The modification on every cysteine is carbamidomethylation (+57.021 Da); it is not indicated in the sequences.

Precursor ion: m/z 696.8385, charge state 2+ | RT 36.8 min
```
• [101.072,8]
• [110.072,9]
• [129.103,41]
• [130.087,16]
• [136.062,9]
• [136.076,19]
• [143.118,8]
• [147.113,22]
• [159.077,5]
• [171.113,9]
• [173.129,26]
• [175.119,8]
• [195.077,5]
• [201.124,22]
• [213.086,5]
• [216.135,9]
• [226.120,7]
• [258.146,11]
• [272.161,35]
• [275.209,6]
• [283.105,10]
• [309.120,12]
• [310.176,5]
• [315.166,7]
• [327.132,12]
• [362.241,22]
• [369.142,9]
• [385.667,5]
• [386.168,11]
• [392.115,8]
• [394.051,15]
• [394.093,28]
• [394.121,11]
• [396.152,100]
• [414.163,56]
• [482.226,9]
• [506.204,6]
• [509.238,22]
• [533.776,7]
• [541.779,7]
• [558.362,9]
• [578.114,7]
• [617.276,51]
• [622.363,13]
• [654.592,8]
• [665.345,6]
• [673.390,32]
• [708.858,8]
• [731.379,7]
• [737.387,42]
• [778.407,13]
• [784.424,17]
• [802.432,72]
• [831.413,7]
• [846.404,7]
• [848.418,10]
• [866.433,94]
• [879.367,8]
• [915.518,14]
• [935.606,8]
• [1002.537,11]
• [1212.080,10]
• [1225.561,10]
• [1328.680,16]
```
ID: [Gln->pyro-Glu]-QTNSIEDM[Oxidation]ISKK (99%)
Modified residues: cyclisation to pyroglutamate on the N-terminus and oxidation on M8
Elemental formula: C57H97N15O23S
Calculated mass: 1391.6602 Da
Matched intensity: 58%
Backbone bonds with an ion: 9 of 11
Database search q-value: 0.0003
Order not shown by the fragments: Q1-T2, M8-I9
Ion assignments:
```
• [101.072,8] imm(Q)
• [110.072,9] none
• [129.103,41] y1-H2O+
• [130.087,16] y1-NH3+
• [136.062,9] none
• [136.076,19] none
• [143.118,8] none
• [147.113,22] y1+
• [159.077,5] none
• [171.113,9] none
• [173.129,26] none
• [175.119,8] none
• [195.077,5] b2-H2O+
• [201.124,22] none
• [213.086,5] b2+
• [216.135,9] none
• [226.120,7] none
• [258.146,11] none
• [272.161,35] none
• [275.209,6] y2+
• [283.105,10] none
• [309.120,12] b3-H2O+
• [310.176,5] none
• [315.166,7] internal-NSI
• [327.132,12] b3+
• [362.241,22] y3+
• [369.142,9] none
• [385.667,5] none
• [386.168,11] a4+
• [392.115,8] internal-EDM[Oxidation]
• [394.051,15] none
• [394.093,28] none
• [394.121,11] none
• [396.152,100] b4-H2O+
• [414.163,56] b4+
• [482.226,9] none
• [506.204,6] none
• [509.238,22] b5-H2O+
• [533.776,7] y9++
• [541.779,7] none
• [558.362,9] y5-CH4SO+
• [578.114,7] none
• [617.276,51] none
• [622.363,13] y5+
• [654.592,8] none
• [665.345,6] none
• [673.390,32] y6-CH4SO+
• [708.858,8] none
• [731.379,7] none
• [737.387,42] y6+
• [778.407,13] none
• [784.424,17] none
• [802.432,72] y7-CH4SO+
• [831.413,7] none
• [846.404,7] none
• [848.418,10] y7-H2O+
• [866.433,94] y7+
• [879.367,8] none
• [915.518,14] y8-CH4SO+
• [935.606,8] none
• [1002.537,11] none
• [1212.080,10] none
• [1225.561,10] none
• [1328.680,16] none
```

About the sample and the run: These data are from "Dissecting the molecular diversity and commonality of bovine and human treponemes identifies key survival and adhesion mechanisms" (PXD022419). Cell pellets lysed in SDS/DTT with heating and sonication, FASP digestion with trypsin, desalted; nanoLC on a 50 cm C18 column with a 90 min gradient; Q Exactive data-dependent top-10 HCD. Recorded for this sample: organism: Treponema phagedenis; material: cell pellet. The proteins were cleaved with trypsin. Mass spectrometer: Q Exactive.